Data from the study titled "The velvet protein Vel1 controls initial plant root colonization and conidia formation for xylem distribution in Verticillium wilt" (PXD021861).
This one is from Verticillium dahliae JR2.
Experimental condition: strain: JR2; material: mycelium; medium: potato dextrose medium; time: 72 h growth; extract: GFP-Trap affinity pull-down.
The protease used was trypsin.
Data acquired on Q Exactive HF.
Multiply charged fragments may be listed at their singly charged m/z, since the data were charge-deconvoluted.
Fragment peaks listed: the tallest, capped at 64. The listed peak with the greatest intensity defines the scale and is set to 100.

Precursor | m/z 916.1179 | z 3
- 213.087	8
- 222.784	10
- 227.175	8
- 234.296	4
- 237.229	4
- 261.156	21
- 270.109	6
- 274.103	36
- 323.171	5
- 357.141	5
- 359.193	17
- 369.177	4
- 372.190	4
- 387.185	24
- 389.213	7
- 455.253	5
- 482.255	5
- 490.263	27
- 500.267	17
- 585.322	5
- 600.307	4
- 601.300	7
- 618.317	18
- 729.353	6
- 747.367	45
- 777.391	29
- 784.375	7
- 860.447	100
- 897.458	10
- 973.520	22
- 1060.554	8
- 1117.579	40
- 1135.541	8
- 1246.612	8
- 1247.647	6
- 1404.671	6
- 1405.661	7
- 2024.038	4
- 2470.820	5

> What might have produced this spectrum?
TGDLLGSGTISGPDAGTEGSILEQTQGGK 99%

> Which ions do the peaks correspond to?
860.45 y8
747.37 y7
1117.58 y11
274.10 b3
490.26 y5
387.19 b4
973.52 y9
261.16 y3
618.32 y6
500.27 b5
359.19 a4
897.46 b10-H2O
1060.55 y10
227.18 LL internal
213.09 PD internal
1246.61 y12
601.30 y6-NH3
784.38 b9-H2O
389.21 y4
729.35 y7-H2O
270.11 GPD internal
1404.67 y14
357.14 SGPD internal
482.26 b5-H2O
600.31 y6-H2O
369.18 b4-H2O
372.19 y4-NH3

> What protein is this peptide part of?
Fumarylacetoacetase (BJF96_g5660, A0AA44WKB7), residues 355 to 383 (not unique: other genes encoding it, 1).

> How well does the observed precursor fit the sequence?
The calculated m/z comes out at 916.1174, for an error of +0.5 ppm.

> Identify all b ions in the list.
b3, b4 and b5.